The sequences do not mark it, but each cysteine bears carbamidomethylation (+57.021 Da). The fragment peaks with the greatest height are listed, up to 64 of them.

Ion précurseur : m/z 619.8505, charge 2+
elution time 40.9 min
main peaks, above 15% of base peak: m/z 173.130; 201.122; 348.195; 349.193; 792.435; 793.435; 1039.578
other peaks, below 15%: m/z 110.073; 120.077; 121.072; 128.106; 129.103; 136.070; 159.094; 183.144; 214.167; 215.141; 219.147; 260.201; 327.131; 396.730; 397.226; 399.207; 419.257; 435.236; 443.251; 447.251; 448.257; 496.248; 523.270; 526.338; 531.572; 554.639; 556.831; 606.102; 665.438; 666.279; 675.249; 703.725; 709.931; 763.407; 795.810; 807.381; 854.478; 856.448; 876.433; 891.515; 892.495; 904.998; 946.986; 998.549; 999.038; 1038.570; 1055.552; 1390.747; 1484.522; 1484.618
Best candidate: TVFVPFIPYR
Confidence: 90%
Modified residues: none; Molecular formula: C63H91N13O13; Monoisotopic mass: 1237.6859 Da; Mass error: +0.4 ppm; Explained intensity: 30%; Backbone bonds with an ion: 4 of 9; Precursor neutral mass: 1237.686 Da; Stretches of unproven order: T1-V2, P5-I7, P8-R10
Marked peaks:
- a2, 173.130
- b2, 201.122
- b3, 348.195
- y6++, 396.730
- y3, 435.236
- b4, 447.251
- y6, 792.435
- y7, 891.515
- y8, 1038.570

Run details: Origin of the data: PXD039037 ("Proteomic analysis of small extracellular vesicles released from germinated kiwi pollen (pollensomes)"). The sample analysed here came from Actinidia chinensis. EVs pelleted by ultracentrifugation (100000 g) from germination medium, lysed in RIPA, S-trap trypsin digestion, RP-HPLC (C18 microflow) on TripleTOF 6600+, data-dependent acquisition (Top 30). Sample conditions: material: extracellular vesicles from pollen; treatment: germinated pollen; medium: germination medium (10% sucrose, boric acid, calcium nitrate). For digestion, trypsin was used. The mass spectrometer used for acquisition was TripleTOF 6600.